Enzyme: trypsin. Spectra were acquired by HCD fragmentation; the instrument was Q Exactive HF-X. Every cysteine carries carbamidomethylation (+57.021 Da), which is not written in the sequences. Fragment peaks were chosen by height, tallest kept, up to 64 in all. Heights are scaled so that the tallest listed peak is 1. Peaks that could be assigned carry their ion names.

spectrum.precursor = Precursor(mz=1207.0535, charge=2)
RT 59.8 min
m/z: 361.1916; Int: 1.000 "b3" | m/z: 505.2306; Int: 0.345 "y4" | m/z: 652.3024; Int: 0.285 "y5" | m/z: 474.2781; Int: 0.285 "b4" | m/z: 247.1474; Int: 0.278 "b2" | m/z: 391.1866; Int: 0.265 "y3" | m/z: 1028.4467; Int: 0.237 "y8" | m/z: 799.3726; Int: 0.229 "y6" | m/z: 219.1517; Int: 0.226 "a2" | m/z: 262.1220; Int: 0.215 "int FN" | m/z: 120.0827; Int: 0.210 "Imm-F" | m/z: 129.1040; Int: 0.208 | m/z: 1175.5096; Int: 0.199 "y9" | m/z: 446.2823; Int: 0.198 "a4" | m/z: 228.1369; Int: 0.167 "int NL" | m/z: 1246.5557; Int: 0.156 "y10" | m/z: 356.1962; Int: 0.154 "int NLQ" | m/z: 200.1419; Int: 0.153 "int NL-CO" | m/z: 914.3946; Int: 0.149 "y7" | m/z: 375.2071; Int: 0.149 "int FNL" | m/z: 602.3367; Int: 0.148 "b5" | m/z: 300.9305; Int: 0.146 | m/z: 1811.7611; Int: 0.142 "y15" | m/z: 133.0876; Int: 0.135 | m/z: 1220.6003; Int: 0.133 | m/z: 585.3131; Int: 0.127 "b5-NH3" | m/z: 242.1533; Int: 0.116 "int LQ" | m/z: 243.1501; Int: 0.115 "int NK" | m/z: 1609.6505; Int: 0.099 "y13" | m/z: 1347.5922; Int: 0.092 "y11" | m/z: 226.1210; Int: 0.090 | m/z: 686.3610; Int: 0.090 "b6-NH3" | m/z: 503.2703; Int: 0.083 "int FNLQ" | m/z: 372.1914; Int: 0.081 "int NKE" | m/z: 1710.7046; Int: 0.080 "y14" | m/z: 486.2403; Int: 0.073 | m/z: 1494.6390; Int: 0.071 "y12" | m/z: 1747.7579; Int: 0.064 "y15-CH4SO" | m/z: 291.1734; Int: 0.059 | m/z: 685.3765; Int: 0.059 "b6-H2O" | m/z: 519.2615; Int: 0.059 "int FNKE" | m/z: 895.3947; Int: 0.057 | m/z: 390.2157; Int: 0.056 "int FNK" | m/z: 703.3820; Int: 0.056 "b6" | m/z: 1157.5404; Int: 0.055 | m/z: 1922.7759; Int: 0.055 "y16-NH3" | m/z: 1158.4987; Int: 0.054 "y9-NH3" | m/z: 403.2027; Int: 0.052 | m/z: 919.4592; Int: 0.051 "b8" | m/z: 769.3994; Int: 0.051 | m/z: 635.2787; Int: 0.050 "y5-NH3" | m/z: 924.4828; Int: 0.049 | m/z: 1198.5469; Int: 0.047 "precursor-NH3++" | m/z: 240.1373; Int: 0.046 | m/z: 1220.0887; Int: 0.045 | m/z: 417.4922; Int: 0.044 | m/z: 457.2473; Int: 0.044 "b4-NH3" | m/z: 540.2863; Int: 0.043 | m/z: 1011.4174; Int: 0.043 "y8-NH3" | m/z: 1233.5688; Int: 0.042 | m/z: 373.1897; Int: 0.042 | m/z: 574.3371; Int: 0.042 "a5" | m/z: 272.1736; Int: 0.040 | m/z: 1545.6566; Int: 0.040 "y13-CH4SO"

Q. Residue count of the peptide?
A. It contains 20 residues.

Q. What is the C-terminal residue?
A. D (aspartate).

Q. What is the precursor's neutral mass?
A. That works out to 2412.092 Da: (m/z − 1.00728) × 2.

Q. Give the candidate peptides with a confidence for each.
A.
1) VFNLQTTDM[Oxidation]TAFNDFFNKED, very high